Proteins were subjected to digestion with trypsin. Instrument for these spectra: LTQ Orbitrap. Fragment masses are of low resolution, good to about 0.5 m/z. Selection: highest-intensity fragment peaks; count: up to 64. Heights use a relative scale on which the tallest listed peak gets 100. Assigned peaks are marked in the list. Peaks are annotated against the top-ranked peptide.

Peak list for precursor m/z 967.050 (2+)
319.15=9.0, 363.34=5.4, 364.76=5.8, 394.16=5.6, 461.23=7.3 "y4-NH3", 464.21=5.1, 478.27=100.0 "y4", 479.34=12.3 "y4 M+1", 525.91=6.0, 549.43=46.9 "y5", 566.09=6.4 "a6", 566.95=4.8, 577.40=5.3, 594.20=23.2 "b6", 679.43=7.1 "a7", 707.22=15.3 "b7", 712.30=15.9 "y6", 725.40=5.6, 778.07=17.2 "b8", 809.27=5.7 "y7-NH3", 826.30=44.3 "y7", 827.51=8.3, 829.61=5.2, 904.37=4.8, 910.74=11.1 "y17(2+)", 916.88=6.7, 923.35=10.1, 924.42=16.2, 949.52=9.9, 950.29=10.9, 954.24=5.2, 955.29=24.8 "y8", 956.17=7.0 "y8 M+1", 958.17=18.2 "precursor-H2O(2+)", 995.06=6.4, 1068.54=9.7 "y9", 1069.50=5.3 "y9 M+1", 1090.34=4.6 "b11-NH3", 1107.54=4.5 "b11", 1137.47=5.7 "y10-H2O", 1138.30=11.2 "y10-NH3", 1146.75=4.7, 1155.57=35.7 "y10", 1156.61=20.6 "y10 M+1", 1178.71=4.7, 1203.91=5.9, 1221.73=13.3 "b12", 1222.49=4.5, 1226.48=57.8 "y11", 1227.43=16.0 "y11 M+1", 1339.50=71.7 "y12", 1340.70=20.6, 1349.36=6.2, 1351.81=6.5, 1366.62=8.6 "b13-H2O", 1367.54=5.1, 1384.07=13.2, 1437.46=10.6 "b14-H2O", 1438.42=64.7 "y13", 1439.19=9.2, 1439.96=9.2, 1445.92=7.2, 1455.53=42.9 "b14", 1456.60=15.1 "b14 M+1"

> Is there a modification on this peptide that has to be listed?
Yes. Mods: a heavy SILAC label on R18.

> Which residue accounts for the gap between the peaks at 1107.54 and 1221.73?
The peaks are 114.19 apart, matching asparagine (N) with residue mass 114.04.

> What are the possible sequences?
1) LPNGLVIASLENYAPLSR(+6) - high

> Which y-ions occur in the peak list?
y4, y5, y6, y7, y8, y9, y10, y11, y12, y13 and y17.

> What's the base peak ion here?
The ion y4 gives the peak at m/z 478.27; it corresponds to the last 4 residues (PLSR), charge 1+.

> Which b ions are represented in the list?
b6, b7, b8, b11, b12 and b14.